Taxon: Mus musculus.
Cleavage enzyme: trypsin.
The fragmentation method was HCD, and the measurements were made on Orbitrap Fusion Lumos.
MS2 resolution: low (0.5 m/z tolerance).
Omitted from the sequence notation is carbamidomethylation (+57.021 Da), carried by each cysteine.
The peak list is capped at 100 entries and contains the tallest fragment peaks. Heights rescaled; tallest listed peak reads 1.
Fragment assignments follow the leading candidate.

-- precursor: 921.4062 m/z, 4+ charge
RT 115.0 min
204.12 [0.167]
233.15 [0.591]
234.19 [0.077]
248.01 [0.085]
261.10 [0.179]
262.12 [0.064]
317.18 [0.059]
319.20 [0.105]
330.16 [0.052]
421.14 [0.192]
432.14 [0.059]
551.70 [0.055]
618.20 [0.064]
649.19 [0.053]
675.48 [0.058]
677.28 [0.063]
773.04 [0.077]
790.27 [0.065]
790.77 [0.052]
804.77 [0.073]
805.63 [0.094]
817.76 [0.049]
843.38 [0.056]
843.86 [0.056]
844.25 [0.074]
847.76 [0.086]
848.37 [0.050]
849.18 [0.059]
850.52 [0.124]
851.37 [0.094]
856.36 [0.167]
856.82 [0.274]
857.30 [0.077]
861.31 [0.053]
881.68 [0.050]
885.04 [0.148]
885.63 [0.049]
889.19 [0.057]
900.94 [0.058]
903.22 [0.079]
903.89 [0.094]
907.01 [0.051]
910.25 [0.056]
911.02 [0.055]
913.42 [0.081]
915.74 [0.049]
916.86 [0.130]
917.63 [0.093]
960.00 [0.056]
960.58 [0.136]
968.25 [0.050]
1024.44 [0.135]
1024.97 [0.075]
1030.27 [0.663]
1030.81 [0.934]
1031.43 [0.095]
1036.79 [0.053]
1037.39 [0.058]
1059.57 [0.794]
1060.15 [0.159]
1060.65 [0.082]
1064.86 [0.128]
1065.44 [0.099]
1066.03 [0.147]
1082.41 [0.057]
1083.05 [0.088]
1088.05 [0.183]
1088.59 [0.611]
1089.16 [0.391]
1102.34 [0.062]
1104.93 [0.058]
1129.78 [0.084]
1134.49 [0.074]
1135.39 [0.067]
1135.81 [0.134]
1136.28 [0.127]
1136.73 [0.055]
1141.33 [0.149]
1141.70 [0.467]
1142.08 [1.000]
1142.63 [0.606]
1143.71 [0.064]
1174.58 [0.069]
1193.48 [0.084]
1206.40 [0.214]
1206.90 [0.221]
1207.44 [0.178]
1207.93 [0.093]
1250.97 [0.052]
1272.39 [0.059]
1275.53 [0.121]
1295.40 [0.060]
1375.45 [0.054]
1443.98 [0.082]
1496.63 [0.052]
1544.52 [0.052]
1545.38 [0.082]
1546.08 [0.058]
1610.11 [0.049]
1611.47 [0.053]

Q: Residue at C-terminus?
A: Lysine (K).

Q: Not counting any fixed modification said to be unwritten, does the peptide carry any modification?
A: No modification to report.

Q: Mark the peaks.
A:
| m/z | ion |
|---|---|
| 204.12 | y(2) |
| 233.15 | a(2) |
| 261.10 | b(2) |
| 319.20 | y(3) |
| 421.14 | b(3) |
| 432.14 | y(4) |
| 618.20 | y(5) |
| 843.38 | y(14)++ |
| 850.52 | y(22)+++ |
| 1030.27 | y(27)+++ |
| 1037.39 | y(8) |
| 1059.57 | y(28)+++ |
| 1064.86 | y(18)++ |
| 1088.59 | y(29)+++ |
| 1134.49 | b(10) |
| 1135.39 | b(10) M+1 |
| 1141.70 | y(30)+++ |
| 1174.58 | y(9) |
| 1206.90 | y(21)++ |
| 1275.53 | y(22)++ |

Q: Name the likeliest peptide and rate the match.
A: FLCSSPLEAEHPADGPECGYGSFHQQYWLDGK
Reliability: secure

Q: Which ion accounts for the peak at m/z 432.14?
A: What appears at m/z 432.14 is y(4), namely the last 4 residues (LDGK), charge 1+.

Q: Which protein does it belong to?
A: Arginyl-tRNA--protein transferase 1 (Ate1, Q9Z2A5), residues 316 to 347.

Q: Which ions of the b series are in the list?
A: b2, b3 and b10.

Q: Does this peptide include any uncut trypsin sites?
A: No.